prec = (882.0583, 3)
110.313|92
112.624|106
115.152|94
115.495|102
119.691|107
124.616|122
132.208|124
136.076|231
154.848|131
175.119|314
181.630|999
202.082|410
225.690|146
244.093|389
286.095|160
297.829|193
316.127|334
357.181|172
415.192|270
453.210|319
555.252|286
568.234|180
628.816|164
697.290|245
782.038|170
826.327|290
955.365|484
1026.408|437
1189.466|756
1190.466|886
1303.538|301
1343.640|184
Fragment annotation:
175.12: y1
453.21: y3
568.23: y4
697.29: y5
826.33: y6
955.37: y7
1026.41: y8
1189.47: y9
202.08: b2
316.13: b3
415.19: b4
555.25: b6-H2O
244.09: int NE
136.08: Y immonium
1190.47: y9 isotope
Proposed sequence: SNNVSAVNEALNEIYAEEEDYDR
Match confidence: secure, 99%
Modifications: none; Molecular formula: C110H166N30O46; Calculated mass: 2643.1572 Da; Error: -1.6 ppm; Explained intensity: 63%; Bonds covered: 11 of 22; Peptide ends: one end was not made by the enzyme; Residues the ladder does not order: S1-N2, S5-I14, Y21-D22

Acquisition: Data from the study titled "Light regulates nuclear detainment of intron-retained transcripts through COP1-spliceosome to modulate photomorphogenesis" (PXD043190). Biological source: Arabidopsis thaliana. Sample conditions: genotype: DCS2 overexpression (YFP tag); treatment: immunoprecipitation bait DCS2 (YFP tag). Digested with trypsin. Spectra from Orbitrap Fusion, fragmentation method HCD.